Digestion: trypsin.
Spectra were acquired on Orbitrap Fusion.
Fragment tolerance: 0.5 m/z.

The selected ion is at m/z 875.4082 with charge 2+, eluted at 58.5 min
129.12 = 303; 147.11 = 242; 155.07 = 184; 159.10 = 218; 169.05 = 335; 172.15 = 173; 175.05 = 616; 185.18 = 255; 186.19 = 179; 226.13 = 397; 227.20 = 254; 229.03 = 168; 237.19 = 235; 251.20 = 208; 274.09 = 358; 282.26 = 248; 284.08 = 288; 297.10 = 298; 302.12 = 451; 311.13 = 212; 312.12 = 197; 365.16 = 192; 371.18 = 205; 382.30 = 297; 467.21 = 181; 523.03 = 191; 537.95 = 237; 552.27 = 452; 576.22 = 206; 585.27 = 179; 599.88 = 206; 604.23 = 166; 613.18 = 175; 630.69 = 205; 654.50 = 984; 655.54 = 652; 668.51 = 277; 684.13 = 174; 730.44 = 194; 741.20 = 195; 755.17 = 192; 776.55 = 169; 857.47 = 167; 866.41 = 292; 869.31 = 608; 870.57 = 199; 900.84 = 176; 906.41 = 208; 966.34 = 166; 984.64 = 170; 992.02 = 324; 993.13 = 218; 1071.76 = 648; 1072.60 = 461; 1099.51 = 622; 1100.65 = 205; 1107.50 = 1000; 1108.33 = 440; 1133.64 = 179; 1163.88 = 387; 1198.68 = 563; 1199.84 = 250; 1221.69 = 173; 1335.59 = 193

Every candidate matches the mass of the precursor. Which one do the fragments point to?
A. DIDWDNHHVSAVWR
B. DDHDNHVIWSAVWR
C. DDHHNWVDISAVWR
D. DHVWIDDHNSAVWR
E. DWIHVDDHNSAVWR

It is E, DWIHVDDHNSAVWR. Compare the matched b and y ions: 3 for A, 1 for B, 1 for C, 5 for D and 10 for E.

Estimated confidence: very strong
Fragment annotation:
y1	175.05
y7	869.31
y9	1099.51
y10	1198.68
y10(2+)	599.88
y11	1335.59
y11(2+)	668.51
b2	302.12
b4	552.27
b2-H2O	284.08
a2	274.09
p-H2O(2+)	866.41
W immonium	159.10
y9 M+1	1100.65
y10 M+1	1199.84